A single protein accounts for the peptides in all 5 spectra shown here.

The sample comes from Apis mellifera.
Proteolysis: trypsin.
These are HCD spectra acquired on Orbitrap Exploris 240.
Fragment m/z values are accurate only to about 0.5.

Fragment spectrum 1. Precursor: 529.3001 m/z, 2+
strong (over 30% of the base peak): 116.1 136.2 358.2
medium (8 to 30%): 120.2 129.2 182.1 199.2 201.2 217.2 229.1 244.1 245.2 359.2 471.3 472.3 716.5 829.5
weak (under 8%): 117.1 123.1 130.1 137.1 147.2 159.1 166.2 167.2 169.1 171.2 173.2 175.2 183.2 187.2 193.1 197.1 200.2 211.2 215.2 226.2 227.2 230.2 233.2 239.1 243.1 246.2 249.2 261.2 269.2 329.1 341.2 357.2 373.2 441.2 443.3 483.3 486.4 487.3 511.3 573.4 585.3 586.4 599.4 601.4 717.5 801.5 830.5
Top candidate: DLDKPFLLP (prob. 0.90)
Peaks accounted for:
* 116.1 = y_1
* 120.2 = Imm-F
* 201.2 = a_2
* 229.1 = b_2 or y_2
* 358.2 = y_6²⁺
* 586.4 = y_5
* 716.5 = b_6
* 717.5 = b_6+i
* 801.5 = a_7
* 829.5 = y_7 or b_7

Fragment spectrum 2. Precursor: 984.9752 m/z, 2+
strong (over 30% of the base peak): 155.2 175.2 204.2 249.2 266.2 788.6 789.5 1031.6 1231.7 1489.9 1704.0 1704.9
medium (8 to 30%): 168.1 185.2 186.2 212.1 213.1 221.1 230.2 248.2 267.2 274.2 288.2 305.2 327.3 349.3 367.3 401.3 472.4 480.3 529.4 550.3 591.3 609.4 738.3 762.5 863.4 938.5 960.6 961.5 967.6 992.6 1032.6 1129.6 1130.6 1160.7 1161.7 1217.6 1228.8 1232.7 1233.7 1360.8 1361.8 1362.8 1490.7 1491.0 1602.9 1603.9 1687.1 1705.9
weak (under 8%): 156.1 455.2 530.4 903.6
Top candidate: HQTLEEAEAGDQMGALLR (prob. 0.99)
Peaks accounted for:
* 175.2 = y_1
* 248.2 = b_2-H2O
* 249.2 = b_2-NH3
* 266.2 = b_2
* 288.2 = y_2
* 349.3 = b_3-H2O
* 367.3 = b_3
* 401.3 = y_3
* 472.4 = y_4
* 480.3 = b_4
* 529.4 = y_5
* 591.3 = b_5-H2O
* 609.4 = b_5
* 738.3 = b_6
* 788.6 = y_7
* 789.5 = y_7+i
* 903.6 = y_8
* 938.5 = b_8
* 960.6 = y_9
* 961.5 = y_9+i
* 992.6 = b_9-NH3
* 1031.6 = y_10
* 1032.6 = y_10+i
* 1160.7 = y_11
* 1161.7 = y_11+i
* 1231.7 = y_12
* 1232.7 = y_12+i
* 1360.8 = y_13
* 1361.8 = y_13+i
* 1489.9 = y_14
* 1490.7 = y_14+i
* 1602.9 = y_15
* 1704.0 = y_16

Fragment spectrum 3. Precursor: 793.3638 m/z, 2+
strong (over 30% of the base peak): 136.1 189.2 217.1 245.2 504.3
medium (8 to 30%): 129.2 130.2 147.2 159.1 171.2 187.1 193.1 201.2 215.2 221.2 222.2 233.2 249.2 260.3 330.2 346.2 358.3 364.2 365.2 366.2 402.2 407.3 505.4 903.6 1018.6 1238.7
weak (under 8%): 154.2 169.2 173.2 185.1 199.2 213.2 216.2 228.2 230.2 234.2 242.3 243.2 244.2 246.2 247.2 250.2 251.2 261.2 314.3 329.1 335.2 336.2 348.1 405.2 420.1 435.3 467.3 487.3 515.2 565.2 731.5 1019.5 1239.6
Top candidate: SEMGYDGDNIPFIK (prob. 0.99)
Peaks accounted for:
* 129.2 = y_1-H2O
* 136.1 = Imm-Y
* 147.2 = y_1
* 189.2 = a_2
* 199.2 = b_2-H2O
* 217.1 = b_2
* 242.3 = y_2-H2O
* 243.2 = y_2-NH3
* 260.3 = y_2
* 330.2 = b_3-H2O
* 348.1 = b_3
* 405.2 = b_4
* 407.3 = y_3
* 487.3 = y_4-NH3
* 504.3 = y_4
* 505.4 = y_4+i
* 731.5 = y_6
* 903.6 = y_8
* 1018.6 = y_9
* 1019.5 = y_9+i
* 1238.7 = y_11
* 1239.6 = y_11+i

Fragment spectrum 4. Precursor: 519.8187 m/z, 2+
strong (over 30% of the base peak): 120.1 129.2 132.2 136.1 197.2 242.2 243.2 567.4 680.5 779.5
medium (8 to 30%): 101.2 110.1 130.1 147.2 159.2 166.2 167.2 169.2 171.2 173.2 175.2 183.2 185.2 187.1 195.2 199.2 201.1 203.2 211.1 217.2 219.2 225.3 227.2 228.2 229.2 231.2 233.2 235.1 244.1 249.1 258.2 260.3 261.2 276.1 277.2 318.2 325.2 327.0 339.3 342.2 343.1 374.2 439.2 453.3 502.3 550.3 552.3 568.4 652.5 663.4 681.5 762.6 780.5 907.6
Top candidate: KPINNLVQI (prob. 0.99)
Peaks accounted for:
* 101.2 = a_1
* 132.2 = y_1
* 242.2 = y_2-H2O
* 260.3 = y_2
* 339.3 = b_3
* 453.3 = b_4
* 550.3 = b_5-NH3
* 567.4 = b_5
* 568.4 = b_5+i
* 663.4 = b_6-NH3
* 680.5 = b_6
* 681.5 = b_6+i
* 779.5 = b_7
* 780.5 = b_7+i
* 907.6 = b_8

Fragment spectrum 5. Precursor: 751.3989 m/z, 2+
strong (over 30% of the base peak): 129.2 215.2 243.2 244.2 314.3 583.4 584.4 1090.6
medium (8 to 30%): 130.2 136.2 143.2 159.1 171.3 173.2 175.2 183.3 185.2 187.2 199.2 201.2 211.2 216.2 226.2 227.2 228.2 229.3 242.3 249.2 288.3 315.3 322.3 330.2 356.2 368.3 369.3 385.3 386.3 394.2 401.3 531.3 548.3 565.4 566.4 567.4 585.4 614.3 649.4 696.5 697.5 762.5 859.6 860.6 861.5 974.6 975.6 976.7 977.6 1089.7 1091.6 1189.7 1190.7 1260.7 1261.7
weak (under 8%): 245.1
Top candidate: LEAVDDYIPTPIR (prob. 0.99)
Peaks accounted for:
* 136.2 = Imm-Y
* 175.2 = y_1
* 215.2 = a_2
* 243.2 = b_2
* 288.3 = y_2
* 314.3 = b_3
* 368.3 = y_3-NH3
* 385.3 = y_3
* 565.4 = y_5-H2O
* 566.4 = y_5-NH3
* 583.4 = y_5
* 696.5 = y_6
* 859.6 = y_7
* 974.6 = y_8
* 1089.7 = y_9

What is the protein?
Elongation factor Tu (408328, A0A7M7R6B3).

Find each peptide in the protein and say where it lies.
SEMGYDGDNIPFIK (208-221), LEAVDDYIPTPIR (244-256), DLDKPFLLP (257-265), HQTLEEAEAGDQMGALLR (314-331), KPINNLVQI (372-380).

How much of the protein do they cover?
13%, that is 63 of 469 residues.